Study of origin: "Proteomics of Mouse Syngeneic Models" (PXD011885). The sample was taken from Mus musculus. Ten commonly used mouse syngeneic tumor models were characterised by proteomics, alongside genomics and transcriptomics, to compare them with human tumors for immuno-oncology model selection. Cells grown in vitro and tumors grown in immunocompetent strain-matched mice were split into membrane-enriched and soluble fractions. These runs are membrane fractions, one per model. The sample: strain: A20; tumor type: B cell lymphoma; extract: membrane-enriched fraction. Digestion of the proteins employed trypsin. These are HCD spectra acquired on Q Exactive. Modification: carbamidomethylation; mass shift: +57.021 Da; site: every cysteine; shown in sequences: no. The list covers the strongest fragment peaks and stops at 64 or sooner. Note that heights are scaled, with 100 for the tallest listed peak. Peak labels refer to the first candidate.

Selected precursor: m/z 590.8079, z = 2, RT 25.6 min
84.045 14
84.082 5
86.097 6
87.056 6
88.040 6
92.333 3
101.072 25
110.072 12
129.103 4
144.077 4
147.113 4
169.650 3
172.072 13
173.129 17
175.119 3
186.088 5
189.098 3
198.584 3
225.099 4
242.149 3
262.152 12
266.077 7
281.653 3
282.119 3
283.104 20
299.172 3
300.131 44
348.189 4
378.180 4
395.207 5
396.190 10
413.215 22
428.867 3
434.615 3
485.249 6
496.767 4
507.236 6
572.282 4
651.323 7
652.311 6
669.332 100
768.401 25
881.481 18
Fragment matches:
84.045  imm(Q-NH3)
84.082  imm(K-NH3)
86.097  imm(L/I)
87.056  a1
101.072  imm(Q)
110.072  imm(H)
129.103  y1-H2O
144.077  a2
147.113  y1
172.072  b2
186.088  internal GQ
225.099  internal SH
242.149  internal QL
282.119  b3-H2O
283.104  b3-NH3
299.172  internal GQL
300.131  b3
348.189  y3
395.207  b4-H2O
396.190  b4-NH3
413.215  b4
485.249  y4
496.767  y9-NH3 2+
572.282  y5
651.323  y6-H2O
652.311  y6-NH3
669.332  y6
768.401  y7
881.481  y8
Top hit: NGQLVPSHSNK - confident, 99%
Molecular formula: C49H81N17O17
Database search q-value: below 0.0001
Neutral mass: 1179.601 Da